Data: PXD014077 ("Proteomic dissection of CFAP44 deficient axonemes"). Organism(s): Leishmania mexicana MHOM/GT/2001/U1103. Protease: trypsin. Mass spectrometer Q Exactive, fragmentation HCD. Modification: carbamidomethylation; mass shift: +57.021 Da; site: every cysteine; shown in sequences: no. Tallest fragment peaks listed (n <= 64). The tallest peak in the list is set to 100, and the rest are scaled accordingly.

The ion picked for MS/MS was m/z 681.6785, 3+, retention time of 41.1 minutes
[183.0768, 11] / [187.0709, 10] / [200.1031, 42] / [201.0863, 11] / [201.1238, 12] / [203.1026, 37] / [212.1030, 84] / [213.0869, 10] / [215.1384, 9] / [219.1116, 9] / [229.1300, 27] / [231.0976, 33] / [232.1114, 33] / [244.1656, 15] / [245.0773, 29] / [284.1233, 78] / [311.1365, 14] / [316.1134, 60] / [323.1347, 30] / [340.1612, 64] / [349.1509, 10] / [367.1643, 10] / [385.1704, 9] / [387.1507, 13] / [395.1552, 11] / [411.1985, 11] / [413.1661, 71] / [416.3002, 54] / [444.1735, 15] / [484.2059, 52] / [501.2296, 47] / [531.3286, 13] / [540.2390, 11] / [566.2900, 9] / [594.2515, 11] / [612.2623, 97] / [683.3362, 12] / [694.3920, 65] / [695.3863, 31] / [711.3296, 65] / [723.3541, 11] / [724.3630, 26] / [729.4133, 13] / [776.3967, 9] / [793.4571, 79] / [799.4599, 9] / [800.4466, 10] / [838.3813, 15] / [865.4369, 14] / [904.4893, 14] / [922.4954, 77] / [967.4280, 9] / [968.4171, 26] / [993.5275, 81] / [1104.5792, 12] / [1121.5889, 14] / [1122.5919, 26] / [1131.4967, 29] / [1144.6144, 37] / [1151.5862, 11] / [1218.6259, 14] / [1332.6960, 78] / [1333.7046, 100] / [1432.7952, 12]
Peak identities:
m/z 1333.7046: y11 isotope
m/z 612.2623: b6
m/z 212.1030: internal-PN
m/z 993.5275: y8
m/z 793.4571: y6
m/z 1332.6960: y11
m/z 284.1233: b3
m/z 922.4954: y7
m/z 413.1661: b4
m/z 711.3296: b7
m/z 694.3920: y5
m/z 340.1612: internal-PNQ
m/z 316.1134: internal-ADE
m/z 416.3002: y3
m/z 484.2059: b5
m/z 200.1031: internal-AQ
m/z 245.0773: internal-DE
m/z 444.1735: internal-DEAQ
m/z 1218.6259: y10-NH3
m/z 904.4893: y7-H2O
m/z 1121.5889: y9
m/z 387.1507: internal-ADEA
m/z 531.3286: y4
m/z 683.3362: a7
m/z 1104.5792: y9-NH3
m/z 411.1985: internal-PNQA
m/z 395.1552: b4-H2O
m/z 183.0768: internal-EA-H2O
m/z 201.0863: internal-EA
m/z 594.2515: b6-H2O
m/z 540.2390: internal-PNQAE
m/z 187.0709: internal-AD
m/z 385.1704: a4
Sequence: PADEAQVPNQAEVYDRLK
Estimated probability: 99%
Mods: none
Formula: C88H139N25O31
Monoisotopic mass: 2042.0069 Da
Share of listed intensity explained: 70%
Bonds covered: 12 of 17
Source protein: Alkylglycerone-phosphate synthase (LMXM_29_0120, E9B0D7)
Taxon: Leishmania mexicana
Measured neutral mass: 2042.014 Da